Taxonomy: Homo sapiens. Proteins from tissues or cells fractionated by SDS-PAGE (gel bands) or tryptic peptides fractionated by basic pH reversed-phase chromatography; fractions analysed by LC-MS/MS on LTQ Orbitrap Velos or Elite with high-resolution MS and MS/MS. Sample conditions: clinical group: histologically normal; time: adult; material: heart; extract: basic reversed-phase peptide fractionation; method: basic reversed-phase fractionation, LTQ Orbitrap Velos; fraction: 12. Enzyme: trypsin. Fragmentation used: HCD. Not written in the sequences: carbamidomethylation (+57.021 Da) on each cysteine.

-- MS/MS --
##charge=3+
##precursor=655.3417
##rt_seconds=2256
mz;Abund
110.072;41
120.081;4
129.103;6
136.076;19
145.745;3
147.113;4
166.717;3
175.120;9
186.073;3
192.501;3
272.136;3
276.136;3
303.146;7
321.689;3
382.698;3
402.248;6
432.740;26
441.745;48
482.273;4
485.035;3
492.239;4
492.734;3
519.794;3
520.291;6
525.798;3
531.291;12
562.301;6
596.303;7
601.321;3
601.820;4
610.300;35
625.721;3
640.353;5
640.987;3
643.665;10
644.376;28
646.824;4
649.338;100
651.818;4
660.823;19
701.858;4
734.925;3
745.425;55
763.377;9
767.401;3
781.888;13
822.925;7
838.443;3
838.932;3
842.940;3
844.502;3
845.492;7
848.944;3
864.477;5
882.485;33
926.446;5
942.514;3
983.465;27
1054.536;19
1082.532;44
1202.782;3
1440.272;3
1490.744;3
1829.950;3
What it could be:
* YRIESNYGVHTLEINR | 99%
Modified residues: none; Molecular formula: C86H134N26O27; Share of listed intensity explained: 83%; Bond coverage: 12 of 15; Organism: Homo sapiens; Order taken from the database: Y1-R2, I3-E4, I14-N15
Ions assigned: {"immonium H": 110.07, "immonium Y": 136.08, "y1": 175.12, "y2-NH3": 272.14, "b2-NH3": 303.15, "y3": 402.25, "y7-H2O++": 432.74, "y7++": 441.75, "y8-H2O++": 482.27, "b8++": 492.24, "y9++": 519.79, "y4": 531.29, "b4": 562.30, "y10++": 601.32, "y10++ isotope": 601.82, "b10++": 610.30, "y5": 644.38, "b5": 649.34, "b11-H2O++": 651.82, "b11++": 660.82, "y12++": 701.86, "y6": 745.43, "b6": 763.38, "b13++": 781.89, "y14++": 822.93, "y7-H2O": 864.48, "y7": 882.49, "b7": 926.45, "b8": 983.47, "a9": 1054.54, "b9": 1082.53}